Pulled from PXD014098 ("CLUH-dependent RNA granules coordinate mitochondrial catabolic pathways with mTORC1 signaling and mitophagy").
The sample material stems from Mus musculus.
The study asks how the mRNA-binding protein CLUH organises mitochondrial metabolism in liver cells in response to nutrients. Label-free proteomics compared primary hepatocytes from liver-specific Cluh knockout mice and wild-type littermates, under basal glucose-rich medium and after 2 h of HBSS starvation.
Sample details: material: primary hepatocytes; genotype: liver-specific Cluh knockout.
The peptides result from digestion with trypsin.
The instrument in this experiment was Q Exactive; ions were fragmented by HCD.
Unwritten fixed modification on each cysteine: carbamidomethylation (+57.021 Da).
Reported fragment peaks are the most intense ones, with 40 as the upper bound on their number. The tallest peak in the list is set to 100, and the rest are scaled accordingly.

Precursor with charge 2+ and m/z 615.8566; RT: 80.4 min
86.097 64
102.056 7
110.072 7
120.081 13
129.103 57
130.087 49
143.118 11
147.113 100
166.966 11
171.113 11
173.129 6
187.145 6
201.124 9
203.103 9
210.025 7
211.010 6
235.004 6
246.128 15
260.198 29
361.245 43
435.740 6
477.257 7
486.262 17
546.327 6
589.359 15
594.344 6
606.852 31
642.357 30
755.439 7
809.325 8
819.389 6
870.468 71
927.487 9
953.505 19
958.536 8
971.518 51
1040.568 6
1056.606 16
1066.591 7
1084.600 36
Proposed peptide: VALRSDLDTLK
Estimated confidence: 0.99
Next best: nothing close
Modified residues: none; Elemental formula: C53H95N15O18; Calculated monoisotopic mass: 1229.6980 Da; Precursor error: +0.6 ppm; Intensity explained: 82%; Protein: Triokinase/FMN cyclase (Tkfc, Q8VC30); Position in protein: 36-46; Order taken from the database: V1-A2, L3-D6
Peak identities: y1 at 147.113; b8 at 870.468; Imm-L/I at 86.097; y1-H2O at 129.103; b9 at 971.518; y1-NH3 at 130.087; y3 at 361.245; b10 at 1084.600; parent-H2O^2+ at 606.852; b6 at 642.357; y2 at 260.198; b9-H2O at 953.505; b9^2+ at 486.262; a10 at 1056.606; y5 at 589.359; a2 at 143.118; b2 at 171.113; b9-H2O^2+ at 477.257; b10-H2O at 1066.591; b7 at 755.439; b8^2+ at 435.740